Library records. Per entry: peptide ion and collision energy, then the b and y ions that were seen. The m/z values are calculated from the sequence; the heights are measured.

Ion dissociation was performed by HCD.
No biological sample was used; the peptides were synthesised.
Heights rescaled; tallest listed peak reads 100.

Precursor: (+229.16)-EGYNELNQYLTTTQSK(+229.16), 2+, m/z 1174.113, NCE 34
(359.213 60) "b1",
(376.276 58) "y1",
(416.234 27) "b2",
(463.308 78) "y2",
(579.298 40) "b3",
(591.366 53) "y3",
(692.414 62) "y4",
(693.341 39) "b4",
(793.462 66) "y5",
(822.383 100) "b5",
(894.509 92) "y6",
(935.467 64) "b6",
(1007.593 63) "y7",
(1049.510 48) "b7",
(1170.657 46) "y8",
(1177.569 54) "b8",
(1298.715 15) "y9",
(1340.632 33) "b9",
(1412.758 28) "y10",
(1453.716 26) "b10",
(1525.842 14) "y11",
(1554.764 8) "b11",
(1654.885 3) "y12"

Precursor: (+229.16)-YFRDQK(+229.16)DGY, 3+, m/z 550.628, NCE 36
(182.081 37) "y1",
(239.103 16) "y2",
(348.705 16) "b3++",
(393.234 53) "b1",
(406.219 79) "b4++",
(470.248 5) "b5++",
(540.302 53) "b2",
(555.791 5) "y7++",
(629.325 100) "y8++",
(711.387 63) "y4",
(811.430 32) "b4",
(839.446 37) "y5",
(939.489 11) "b5",
(954.473 21) "y6"

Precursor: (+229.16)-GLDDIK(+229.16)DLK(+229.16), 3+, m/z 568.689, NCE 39
(287.192 19) "b1",
(376.276 36) "y1",
(400.276 12) "b2",
(481.326 8) "y4++",
(489.360 69) "y2",
(515.303 53) "b3",
(537.868 54) "y5++",
(550.839 8) "b6++",
(595.381 22) "y6++",
(604.387 25) "y3",
(608.353 44) "b7++",
(630.330 100) "b4",
(652.895 6) "y7++",
(664.895 3) "b8++",
(709.437 4) "y8++",
(743.414 13) "b5",
(1215.698 4) "b7"

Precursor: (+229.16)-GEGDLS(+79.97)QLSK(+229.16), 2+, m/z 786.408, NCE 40
(287.192 17) "b1",
(376.276 38) "y1",
(416.234 27) "b2",
(463.308 37) "y2",
(473.256 9) "b3",
(576.392 18) "y3",
(588.283 100) "b4",
(701.367 11) "b5",
(704.450 9) "y4",
(871.449 4) "y5"

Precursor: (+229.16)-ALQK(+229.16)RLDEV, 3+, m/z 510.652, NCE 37
(118.086 27) "y1",
(301.207 73) "b1",
(414.291 64) "b2",
(450.308 100) "b4++",
(494.803 9) "y6++",
(528.358 18) "b5++",
(542.350 18) "b3",
(558.832 9) "y7++",
(615.374 36) "y8++"

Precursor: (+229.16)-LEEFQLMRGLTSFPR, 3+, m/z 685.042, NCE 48
(175.119 57) "y1",
(210.124 3) "y3++",
(272.172 42) "y2",
(343.254 40) "b1",
(389.216 7) "y7++",
(419.240 12) "y3",
(472.297 54) "b2",
(506.272 12) "y4",
(532.787 2) "y9++",
(589.329 7) "y10++",
(601.339 100) "b3",
(607.320 14) "y5",
(638.850 7) "b8++",
(653.358 3) "y11++",
(667.360 4) "b9++",
(720.404 20) "y6",
(723.902 2) "b10++",
(726.893 4) "y12++",
(748.408 32) "b4",
(774.426 2) "b11++",
(777.425 26) "y7",
(791.414 2) "y13++",
(817.942 2) "b12++",
(855.935 2) "y14++",
(876.466 29) "b5",
(989.551 9) "b6",
(1120.591 2) "b7"

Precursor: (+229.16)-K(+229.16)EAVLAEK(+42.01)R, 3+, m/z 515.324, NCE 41
(175.119 63) "y1",
(294.218 12) "b1++",
(345.224 100) "y2",
(358.739 61) "b2++",
(394.258 72) "b3++",
(443.792 81) "b4++",
(474.267 8) "y3",
(500.334 85) "b5++",
(535.852 64) "b6++",
(545.304 24) "y4",
(587.428 4) "b1",
(600.374 45) "b7++",
(658.388 44) "y5",
(685.426 16) "b8++",
(757.457 18) "y6",
(787.508 7) "b3",
(828.494 22) "y7",
(886.576 8) "b4",
(957.536 16) "y8",
(999.660 4) "b5",
(1070.697 2) "b6"

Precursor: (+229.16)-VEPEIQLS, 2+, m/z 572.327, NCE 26
(106.050 2) "y1",
(219.134 24) "y2",
(329.239 1) "b1",
(347.193 5) "y3",
(458.281 10) "b2",
(555.334 2) "b3",
(684.377 100) "b4",
(797.461 50) "b5",
(925.519 85) "b6"

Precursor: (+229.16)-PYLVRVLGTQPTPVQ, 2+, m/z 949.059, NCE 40
(147.076 100) "y1",
(246.145 47) "y2",
(327.223 2) "b1",
(343.198 70) "y3",
(444.245 9) "y4",
(490.286 38) "b2",
(535.850 5) "b7++",
(541.298 7) "y5",
(564.361 7) "b8++",
(603.370 66) "b3",
(614.884 13) "b9++",
(678.914 67) "b10++",
(702.439 37) "b4",
(727.440 22) "b11++",
(777.964 18) "b12++",
(858.540 15) "b5",
(957.608 5) "b6",
(1070.692 5) "b7",
(1195.679 3) "y11",
(1228.761 14) "b9",
(1294.748 5) "y12",
(1356.820 22) "b10",
(1407.832 3) "y13",
(1554.921 4) "b12",
(1570.895 3) "y14"

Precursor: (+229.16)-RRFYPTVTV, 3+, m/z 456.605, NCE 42
(118.086 93) "y1",
(219.134 100) "y2",
(271.690 19) "b2++",
(345.224 19) "b3++",
(386.271 14) "b1",
(419.250 7) "y4",
(426.756 51) "b4++",
(475.282 58) "b5++",
(516.303 16) "y5",
(525.806 95) "b6++",
(542.372 5) "b2",
(575.340 9) "b7++",
(852.504 5) "b4",
(1050.605 5) "b6"

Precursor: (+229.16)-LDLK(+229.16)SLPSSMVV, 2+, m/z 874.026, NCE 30
(217.155 3) "y2",
(343.254 5) "b1",
(458.281 13) "b2",
(564.873 38) "b6++",
(571.365 2) "b3",
(613.400 5) "b7++",
(619.312 12) "y6",
(656.916 13) "b8++",
(700.432 42) "b9++",
(765.952 88) "b10++",
(815.486 100) "b11++",
(928.623 3) "b4",
(1015.655 4) "b5",
(1128.739 13) "b6",
(1176.686 2) "y9",
(1289.770 5) "y10",
(1404.797 2) "y11",
(1530.897 1) "b10"

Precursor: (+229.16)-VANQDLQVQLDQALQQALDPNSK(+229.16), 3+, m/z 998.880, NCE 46
(329.239 23) "b1",
(376.276 16) "y1",
(400.276 19) "b2",
(463.308 19) "y2",
(514.319 18) "b3",
(577.351 10) "y3",
(642.377 14) "b4",
(674.403 82) "y4",
(757.404 100) "b5",
(789.430 8) "y5",
(870.488 35) "b6",
(902.514 4) "y6",
(973.552 3) "y7",
(998.547 43) "b7",
(1097.615 12) "b8",
(1225.674 5) "b9",
(1453.785 2) "b11"

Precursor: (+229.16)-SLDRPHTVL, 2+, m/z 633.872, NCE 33
(317.202 16) "b1",
(351.211 9) "b4++",
(430.286 7) "b2",
(468.267 26) "b6++",
(518.790 39) "b7++",
(545.313 94) "b3",
(566.330 29) "y5",
(568.325 100) "b8++",
(701.414 30) "b4",
(722.431 63) "y6",
(950.542 14) "y8"